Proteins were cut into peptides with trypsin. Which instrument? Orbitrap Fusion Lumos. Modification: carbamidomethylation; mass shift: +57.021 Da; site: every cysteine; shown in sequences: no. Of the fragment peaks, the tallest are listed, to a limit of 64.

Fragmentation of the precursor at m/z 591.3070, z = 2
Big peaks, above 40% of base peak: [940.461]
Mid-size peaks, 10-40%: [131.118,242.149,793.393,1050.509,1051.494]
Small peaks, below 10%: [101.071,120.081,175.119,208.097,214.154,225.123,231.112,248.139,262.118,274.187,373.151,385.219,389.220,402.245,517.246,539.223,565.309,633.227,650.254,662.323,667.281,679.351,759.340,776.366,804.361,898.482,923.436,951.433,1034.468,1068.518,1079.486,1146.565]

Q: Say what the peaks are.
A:
175.119: y1
274.187: y2
402.245: y3
565.309: y4
679.351: y5
793.393: y6
940.461: y7
1068.518: y8
242.149: b2
389.220: b3
385.219: y3-NH3
662.323: y5-NH3
776.366: y6-NH3
923.436: y7-NH3
1051.494: y8-NH3
225.123: b2-NH3
214.154: a2
262.118: FN internal
539.223: FNNY internal
101.071: Q immonium
120.081: F immonium

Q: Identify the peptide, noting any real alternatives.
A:
  IQFNNYQVR, 0.99